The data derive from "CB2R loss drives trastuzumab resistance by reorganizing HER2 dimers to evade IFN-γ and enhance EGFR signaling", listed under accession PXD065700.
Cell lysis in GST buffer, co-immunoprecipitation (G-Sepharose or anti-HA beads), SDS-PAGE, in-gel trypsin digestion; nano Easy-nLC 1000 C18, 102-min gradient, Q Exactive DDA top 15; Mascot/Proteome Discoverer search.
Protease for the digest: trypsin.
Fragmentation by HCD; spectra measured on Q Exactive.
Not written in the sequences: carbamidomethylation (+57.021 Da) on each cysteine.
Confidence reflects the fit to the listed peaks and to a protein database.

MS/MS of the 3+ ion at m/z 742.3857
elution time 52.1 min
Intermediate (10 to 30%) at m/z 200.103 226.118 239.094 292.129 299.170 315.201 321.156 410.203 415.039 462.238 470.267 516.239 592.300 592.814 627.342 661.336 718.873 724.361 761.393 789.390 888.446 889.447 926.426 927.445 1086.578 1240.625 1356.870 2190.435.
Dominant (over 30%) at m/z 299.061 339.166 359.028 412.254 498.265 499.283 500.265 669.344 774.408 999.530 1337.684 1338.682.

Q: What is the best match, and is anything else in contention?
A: AQQGLYQVPGPSPQFQSPPAK
Reliability: 0.99

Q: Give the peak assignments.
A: b2 (200.103) | PQ internal (226.118) | YQ internal (292.129) | QGL internal (299.170) | y3 (315.201) | PGPS internal (339.166) | PSPQ internal (410.203) | y4 (412.254) | a5 (470.267) | b5 (498.265) | y5 (499.283) | y9^2+ (500.265) | y11^2+ (592.300) | y6 (627.342) | b6 (661.336) | y13^2+ (669.344) | y14^2+ (718.873) | a7 (761.393) | y7 (774.408) | b7 (789.390) | b8 (888.446) | b8 isotope (889.447) | y9 (999.530) | y10 (1086.578) | y12 (1240.625) | y13 (1337.684) | y13 isotope (1338.682)

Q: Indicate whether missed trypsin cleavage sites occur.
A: Missed cleavages: none.